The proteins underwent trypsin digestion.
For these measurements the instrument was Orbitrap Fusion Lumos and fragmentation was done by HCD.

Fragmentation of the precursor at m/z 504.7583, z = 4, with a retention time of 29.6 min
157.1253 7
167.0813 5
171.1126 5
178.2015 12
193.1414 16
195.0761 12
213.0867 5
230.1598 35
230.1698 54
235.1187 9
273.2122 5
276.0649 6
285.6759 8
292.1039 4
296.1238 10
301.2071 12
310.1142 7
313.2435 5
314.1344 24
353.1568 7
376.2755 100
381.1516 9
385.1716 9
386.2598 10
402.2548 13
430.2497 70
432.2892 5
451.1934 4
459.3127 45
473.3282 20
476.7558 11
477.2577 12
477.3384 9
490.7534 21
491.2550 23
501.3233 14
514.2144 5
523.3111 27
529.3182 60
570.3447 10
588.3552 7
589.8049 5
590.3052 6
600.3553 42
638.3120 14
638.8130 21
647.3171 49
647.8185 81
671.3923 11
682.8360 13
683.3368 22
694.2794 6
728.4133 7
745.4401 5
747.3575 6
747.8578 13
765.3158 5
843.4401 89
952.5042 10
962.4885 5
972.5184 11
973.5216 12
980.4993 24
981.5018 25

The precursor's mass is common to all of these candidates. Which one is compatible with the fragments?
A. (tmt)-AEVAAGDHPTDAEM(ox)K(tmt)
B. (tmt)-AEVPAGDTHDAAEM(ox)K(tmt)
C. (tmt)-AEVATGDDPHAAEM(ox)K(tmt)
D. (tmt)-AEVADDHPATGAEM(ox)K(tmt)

Selected: A, (tmt)-AEVAAGDHPTDAEM(ox)K(tmt). Count of matched b and y ions: 15 for A, 8 for B, 9 for C and 11 for D.

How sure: 0.99
What each peak is: y1 (376.2755); b7 (843.4401); b2 (430.2497); b3 (529.3182); cleaved tag (230.1698); b11^2 (647.3171); y2-64 (459.3127); b4 (600.3553); y2 (523.3111); b8 13C (981.5018); b8 (980.4993); int. PTD (314.1344); b8^2 13C (491.2550); b8^2 (490.7534); b11-18^2 13C (638.8130); b11-18^2 (638.3120); a3 (501.3233); a2 (402.2548); b12^2 (682.8360); b1 (301.2071); y7-64 13C (973.5216); b5 (671.3923); y7-64 (972.5184); a8 (952.5042); int. PTD-18 (296.1238); int. HP (235.1187); int. AGDH (381.1516); int. PTDA (385.1716); b6 (728.4133); int. GDH (310.1142); y3-64 (588.3552); b13^2 (747.3575); b10^2 13C (590.3052); a1 (273.2122); b8-18 (962.4885); int. PTDAE (514.2144); b10^2 (589.8049); int. VA (171.1126); int. DHPT (451.1934)